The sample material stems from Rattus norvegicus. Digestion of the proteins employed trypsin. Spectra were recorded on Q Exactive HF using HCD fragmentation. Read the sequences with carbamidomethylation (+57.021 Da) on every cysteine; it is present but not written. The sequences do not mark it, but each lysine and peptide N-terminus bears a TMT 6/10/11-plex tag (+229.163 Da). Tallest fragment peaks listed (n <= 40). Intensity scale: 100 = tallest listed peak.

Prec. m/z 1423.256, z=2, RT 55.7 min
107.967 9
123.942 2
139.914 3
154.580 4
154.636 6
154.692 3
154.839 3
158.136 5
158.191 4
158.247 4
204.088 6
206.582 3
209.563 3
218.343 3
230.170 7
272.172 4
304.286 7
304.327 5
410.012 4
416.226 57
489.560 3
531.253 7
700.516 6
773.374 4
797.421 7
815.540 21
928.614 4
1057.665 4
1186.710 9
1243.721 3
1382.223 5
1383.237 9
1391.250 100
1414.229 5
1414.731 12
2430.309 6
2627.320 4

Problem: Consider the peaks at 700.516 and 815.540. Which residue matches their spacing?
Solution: That is a gap of 115.024, so it matches aspartate (D) (residue mass 115.027).

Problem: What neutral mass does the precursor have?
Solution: Multiplying (m/z − 1.00728) by 2 gives a neutral mass of 2844.497 Da.

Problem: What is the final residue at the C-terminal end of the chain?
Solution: Residue: arginine (R).

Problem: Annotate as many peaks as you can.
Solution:
- y2 +PR, 272.172
- y4 +GS, 416.226
- y5 +D, 531.253
- y7 +LE, 773.374
- b2 +LK, 700.516
- b3 +D, 815.540
- b4 +L, 928.614
- b5 +E, 1057.665
- b6 +E, 1186.710
- b7 +G, 1243.721
- b17, 2430.309
- p-CH4SO(2+), 1391.250
- p-NH3(2+), 1414.731
- whole tag, 230.170

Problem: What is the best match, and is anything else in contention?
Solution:
1. LKDLEEGIQALM(+15.99)QELEDGSPR (very strong)

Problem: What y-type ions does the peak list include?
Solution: y2, y4, y5 and y7.

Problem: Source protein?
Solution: Somatotropin (Gh1, P01244), residues 138 to 158.

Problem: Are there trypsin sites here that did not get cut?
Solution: The enzyme failed to cut after K2, giving a count of 1.